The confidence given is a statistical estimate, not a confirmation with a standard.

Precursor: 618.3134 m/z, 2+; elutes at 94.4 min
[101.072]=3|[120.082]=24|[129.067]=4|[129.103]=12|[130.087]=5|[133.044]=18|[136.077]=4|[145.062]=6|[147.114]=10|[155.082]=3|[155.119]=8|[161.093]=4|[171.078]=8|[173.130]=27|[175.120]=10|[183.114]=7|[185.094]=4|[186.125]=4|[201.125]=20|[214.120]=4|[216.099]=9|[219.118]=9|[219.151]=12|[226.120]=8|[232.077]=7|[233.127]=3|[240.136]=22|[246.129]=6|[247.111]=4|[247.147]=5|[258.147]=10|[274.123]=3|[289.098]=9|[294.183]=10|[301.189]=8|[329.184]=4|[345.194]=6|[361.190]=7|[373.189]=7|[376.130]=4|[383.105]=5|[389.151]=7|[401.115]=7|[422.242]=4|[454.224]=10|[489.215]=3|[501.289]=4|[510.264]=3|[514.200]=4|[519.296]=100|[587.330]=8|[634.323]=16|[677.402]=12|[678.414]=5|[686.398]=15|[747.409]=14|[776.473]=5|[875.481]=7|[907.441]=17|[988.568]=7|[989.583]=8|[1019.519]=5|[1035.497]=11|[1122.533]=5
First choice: LSGAC[Carbamidomethyl]LDPGAFK - very high, 99%
Chemical formula: C54H86N14O17S
Calculated mass: 1234.6016 Da
Matched intensity: 70%
Cleavages seen: 10 of 11
Species: Homo sapiens
Fragment annotation:
101.072 GA-CO internal
120.082 imm(F)
129.067 GA internal
129.103 y1-H2O+
130.087 y1-NH3+
133.044 imm(C(cam))
145.062 SG internal
147.114 y1+
155.082 PG internal
173.130 a2+
183.114 b2-H2O+
201.125 b2+
216.099 SGA internal
226.120 PGA internal
232.077 AC[Carbamidomethyl] internal
240.136 b3-H2O+
246.129 C[Carbamidomethyl]L-CO internal
258.147 b3+
274.123 C[Carbamidomethyl]L internal
289.098 GAC[Carbamidomethyl] internal
294.183 y2+
301.189 a4+
329.184 b4+
373.189 PGAF internal
376.130 SGAC[Carbamidomethyl] internal
389.151 C[Carbamidomethyl]LD internal
422.242 y4+
454.224 y8++
489.215 b5+
519.296 y5+
634.323 y6+
747.409 y7+
907.441 y8+
1035.497 y10+
1122.533 y11+

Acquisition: Sampled organism(s): Homo sapiens. Sample details: method: Q Exactive, LC-MS/MS. MS/MS fragmentation: HCD.